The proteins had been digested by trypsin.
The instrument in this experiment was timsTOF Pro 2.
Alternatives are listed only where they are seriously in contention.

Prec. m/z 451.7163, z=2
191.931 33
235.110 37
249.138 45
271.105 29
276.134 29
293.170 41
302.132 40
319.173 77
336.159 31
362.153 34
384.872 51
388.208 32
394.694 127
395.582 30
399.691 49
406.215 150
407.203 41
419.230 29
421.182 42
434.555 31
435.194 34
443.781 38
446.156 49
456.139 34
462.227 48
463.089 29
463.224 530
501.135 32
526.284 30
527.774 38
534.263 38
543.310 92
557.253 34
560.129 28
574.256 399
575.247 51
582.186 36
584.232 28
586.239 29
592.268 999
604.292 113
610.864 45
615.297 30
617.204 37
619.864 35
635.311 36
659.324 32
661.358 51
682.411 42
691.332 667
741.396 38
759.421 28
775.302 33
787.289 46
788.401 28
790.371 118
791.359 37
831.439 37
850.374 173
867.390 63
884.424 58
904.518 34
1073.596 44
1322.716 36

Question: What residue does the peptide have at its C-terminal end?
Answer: R = arginine.

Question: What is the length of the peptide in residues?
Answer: Its length is 9 residues.

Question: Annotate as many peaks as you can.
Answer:
319.173,y3
463.224,y5
592.268,y6
691.332,y7
788.401,y8
394.694,y8 2+
574.256,y6-H2O
575.247,y6-NH3
557.253,PVEGSS internal

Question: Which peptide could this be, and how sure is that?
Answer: NPVEGSSGR
Est. probability: 99%
Other candidates: none in contention

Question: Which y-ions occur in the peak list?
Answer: y3, y5, y6, y7 and y8.